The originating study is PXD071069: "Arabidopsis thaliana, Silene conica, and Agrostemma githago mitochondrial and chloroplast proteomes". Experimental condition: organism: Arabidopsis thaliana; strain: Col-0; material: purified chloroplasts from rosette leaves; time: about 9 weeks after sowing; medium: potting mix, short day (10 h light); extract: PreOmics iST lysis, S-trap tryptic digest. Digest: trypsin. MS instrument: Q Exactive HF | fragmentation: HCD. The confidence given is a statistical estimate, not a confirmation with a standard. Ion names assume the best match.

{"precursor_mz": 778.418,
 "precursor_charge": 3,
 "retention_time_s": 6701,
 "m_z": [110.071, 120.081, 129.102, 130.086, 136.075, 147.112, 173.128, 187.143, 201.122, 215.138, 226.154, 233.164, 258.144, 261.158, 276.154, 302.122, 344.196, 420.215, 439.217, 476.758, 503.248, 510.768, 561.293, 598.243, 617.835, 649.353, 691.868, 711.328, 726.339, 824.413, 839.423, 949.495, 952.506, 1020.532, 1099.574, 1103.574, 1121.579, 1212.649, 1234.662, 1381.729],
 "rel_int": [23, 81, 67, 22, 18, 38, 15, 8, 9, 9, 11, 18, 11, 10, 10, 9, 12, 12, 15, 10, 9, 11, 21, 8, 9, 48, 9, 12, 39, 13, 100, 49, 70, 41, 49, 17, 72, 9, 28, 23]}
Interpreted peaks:
  147.112 y1 +K
  276.154 y2 +E
  439.217 y3 +Y
  649.353 y5 +PL
  949.495 y8 +GDK
  1020.532 y9 +A
  510.768 y9^2+
  1121.579 y10 +T
  561.293 y10^2+
  1234.662 y11 +L
  617.835 y11^2+
  1381.729 y12 +F
  226.154 b2 +KP
  726.339 b7
  839.423 b8 +L
  420.215 b8^2+
  952.506 b9 +I
  476.758 b9^2+
  1099.574 b10 +F
  1212.649 b11 +L
  129.102 y1-H2O
  130.086 y1-NH3
  258.144 y2-H2O
  1103.574 y10-H2O
  187.143 int. LT-CO
  215.138 int. LT
  233.164 int. IF-CO
  261.158 int. IF
  503.248 int. PLYE
  598.243 int. PAEDGQ
  120.081 imm(F)
  136.075 imm(Y)
Proposed peptide: KPAEDGQLIFLTAGDKPLYEK, 0.99
Modified residues: none
Monoisotopic mass: 2332.2315 Da
Share of listed intensity explained: 90%
Backbone bonds with an ion: 12 of 20
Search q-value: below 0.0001
Measured neutral mass: 2332.232 Da
Residues whose order the peaks leave open: K1-P2, A3-Q7, G14-K16, P17-L18